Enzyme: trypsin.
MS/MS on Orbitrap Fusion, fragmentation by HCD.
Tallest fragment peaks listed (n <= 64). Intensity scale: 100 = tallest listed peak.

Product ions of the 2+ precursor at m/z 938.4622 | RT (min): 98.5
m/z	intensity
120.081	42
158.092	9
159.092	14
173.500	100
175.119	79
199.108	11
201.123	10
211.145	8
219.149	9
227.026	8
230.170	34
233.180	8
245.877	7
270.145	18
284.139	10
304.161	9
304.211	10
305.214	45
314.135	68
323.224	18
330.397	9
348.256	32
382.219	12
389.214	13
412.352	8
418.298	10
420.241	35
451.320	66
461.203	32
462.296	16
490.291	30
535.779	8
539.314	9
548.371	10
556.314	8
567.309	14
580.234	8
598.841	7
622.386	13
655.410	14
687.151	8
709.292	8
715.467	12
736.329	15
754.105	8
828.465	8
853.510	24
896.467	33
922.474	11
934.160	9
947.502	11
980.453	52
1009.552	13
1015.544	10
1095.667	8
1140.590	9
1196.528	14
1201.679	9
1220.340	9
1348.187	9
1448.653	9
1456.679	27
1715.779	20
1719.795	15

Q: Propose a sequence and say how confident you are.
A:
1) (tmtpro)-DFLTDLMMSEVDR | 0.99

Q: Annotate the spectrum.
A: 175.119 = y1, 980.453 = y8, 305.214 = tag ion, 120.081 = imm(F), 420.241 = b1, 896.467 = b5, 461.203 = int(TDLM), 1456.679 = y12, 736.329 = y6, 1196.528 = y10, 567.309 = b2, 389.214 = y3, 1009.552 = b6, 158.092 = y1-NH3, 1140.590 = b7, 539.314 = a2

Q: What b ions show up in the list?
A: b1, b2, b5, b6 and b7.